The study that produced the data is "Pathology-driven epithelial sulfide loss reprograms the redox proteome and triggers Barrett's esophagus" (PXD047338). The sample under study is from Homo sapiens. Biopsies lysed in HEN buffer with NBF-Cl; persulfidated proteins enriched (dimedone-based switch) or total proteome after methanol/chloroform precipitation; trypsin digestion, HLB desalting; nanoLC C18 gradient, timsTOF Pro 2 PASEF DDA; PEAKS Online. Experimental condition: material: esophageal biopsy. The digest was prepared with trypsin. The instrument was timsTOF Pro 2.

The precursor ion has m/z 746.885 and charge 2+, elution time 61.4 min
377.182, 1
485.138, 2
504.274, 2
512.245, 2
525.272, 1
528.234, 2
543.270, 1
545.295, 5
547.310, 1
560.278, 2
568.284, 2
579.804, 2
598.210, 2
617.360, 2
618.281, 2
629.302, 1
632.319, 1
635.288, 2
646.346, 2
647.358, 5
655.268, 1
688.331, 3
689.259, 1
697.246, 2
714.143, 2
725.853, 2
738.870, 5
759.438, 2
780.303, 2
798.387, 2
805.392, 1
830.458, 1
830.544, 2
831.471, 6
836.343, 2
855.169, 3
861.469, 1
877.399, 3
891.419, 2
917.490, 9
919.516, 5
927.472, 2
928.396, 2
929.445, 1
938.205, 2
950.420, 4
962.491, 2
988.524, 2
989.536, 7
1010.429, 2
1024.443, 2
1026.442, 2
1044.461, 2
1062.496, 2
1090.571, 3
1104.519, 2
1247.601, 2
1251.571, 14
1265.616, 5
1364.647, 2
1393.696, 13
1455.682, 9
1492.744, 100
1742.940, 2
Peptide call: KIFDIDEAEEGVK (0.90)
Molecular formula: C66H105N15O24; Calculated monoisotopic mass: 1491.7457 Da; Protein match: Eukaryotic translation initiation factor 2 subunit 2 (EIF2S2, P20042); Protein positions: 87-99; Observed mass: 1491.755 Da
Ion assignments: b4 (504.274), y5-H2O (543.270), b5 (617.360), y6 (632.319), b9-NH3 (1044.461), y10 (1104.519), b11 (1247.601), y11 (1251.571), y12 (1364.647), precursor (1492.744)